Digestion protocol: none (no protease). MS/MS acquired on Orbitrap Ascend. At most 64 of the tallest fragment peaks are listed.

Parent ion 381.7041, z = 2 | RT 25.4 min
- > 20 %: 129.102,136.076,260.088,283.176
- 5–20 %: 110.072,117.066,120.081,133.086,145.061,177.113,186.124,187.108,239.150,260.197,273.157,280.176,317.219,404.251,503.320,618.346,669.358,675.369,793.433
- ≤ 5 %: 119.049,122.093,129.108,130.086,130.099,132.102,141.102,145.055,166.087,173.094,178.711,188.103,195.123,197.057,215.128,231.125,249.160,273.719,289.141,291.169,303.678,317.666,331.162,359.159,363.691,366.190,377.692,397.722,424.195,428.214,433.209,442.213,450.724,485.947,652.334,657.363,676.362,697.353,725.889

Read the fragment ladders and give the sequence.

The precursor at m/z 381.7041 with charge 2+ has a neutral mass of 761.394 Da.

y ladder as read from the C-terminus, with water plus a proton (19.018) as the base:
y1 132.102: +113.084 = L/I
y2 260.197: +128.095 = K
y3 317.219: +57.022 = G
y4 404.251: +87.032 = S
y5 503.320: +99.069 = V
y6 618.346: +115.026 = D
y7 675.369: +57.023 = G
From the last y ion up to MH+: 87.03 = S

b series, N-terminal end first, starting from the mass of a proton (1.007):
b2 145.061: +144.054 = a gap that fits G + S (order open)
b3 260.088: +115.027 = D
b4 359.159: +99.071 = V

Answer: the peptide is SGDVSGKL, with calculated mass 761.392 Da. The mass differences alone cannot distinguish L from I.

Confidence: 0.99
Peak labels:
117.066: a(2)
132.102: y(1)
145.061: b(2)
260.088: b(3)
260.197: y(2)
273.157: internal SGK
317.219: y(3)
331.162: a(4)
359.159: b(4)
404.251: y(4)
503.320: y(5)
618.346: y(6)
657.363: y(7)-H2O
675.369: y(7)